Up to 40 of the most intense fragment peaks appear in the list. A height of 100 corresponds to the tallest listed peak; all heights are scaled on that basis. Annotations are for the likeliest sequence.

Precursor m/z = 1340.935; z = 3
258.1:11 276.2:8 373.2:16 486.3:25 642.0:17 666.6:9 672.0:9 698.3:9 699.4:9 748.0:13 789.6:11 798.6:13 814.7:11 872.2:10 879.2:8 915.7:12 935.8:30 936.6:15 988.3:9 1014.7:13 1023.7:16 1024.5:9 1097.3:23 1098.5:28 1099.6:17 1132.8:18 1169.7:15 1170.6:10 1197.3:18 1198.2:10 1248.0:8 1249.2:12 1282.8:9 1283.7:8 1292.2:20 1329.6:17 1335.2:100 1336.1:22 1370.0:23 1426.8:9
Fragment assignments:
  276.2 y2
  486.3 y4
  1098.5 y9
  1169.7 y10
  1282.8 y11
  642.0 y11^2
  814.7 y14^2
  879.2 y15^2
  988.3 y17^2
  258.1 b2
  373.2 b3
  698.3 b6
  666.6 b12^2
  748.0 b13^2
  915.7 b16^2
  1023.7 b18^2
  1097.3 b19^2
  1132.8 b20^2
  1197.3 b21^2
  1248.0 b22^2
  1370.0 b24^2
  1292.2 b34^3
  798.6 b14^2 or b21^3
  872.2 b15^2 or b8
  1099.6 y9 M+1
  1170.6 y10 M+1
  1283.7 y11 M+1
Match: RTDSTHSSNESEYTFSSEFAETEDIAPRTEEPIEK via the M+1 peak
Probability correct: 45%
Not ruled out: RTDSTHSSN[+0.9840]ESEYTFSSEFAETEDIAPRTEEPIEK [35%]
Precursor neutral mass: 4019.783 Da (M+1 peak)

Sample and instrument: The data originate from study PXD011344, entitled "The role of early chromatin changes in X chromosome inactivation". In terms of species, the sample is from Mus musculus. The sample: strain: TX1072 female embryonic stem cell line or derived clone; material: embryonic stem cell nuclear extract; extract: anti-FLAG immunoprecipitation, on-bead digest. The protease used was trypsin. Instrument = Orbitrap Fusion; fragmentation = HCD. The fragment scans are low resolution (about ±0.5 m/z).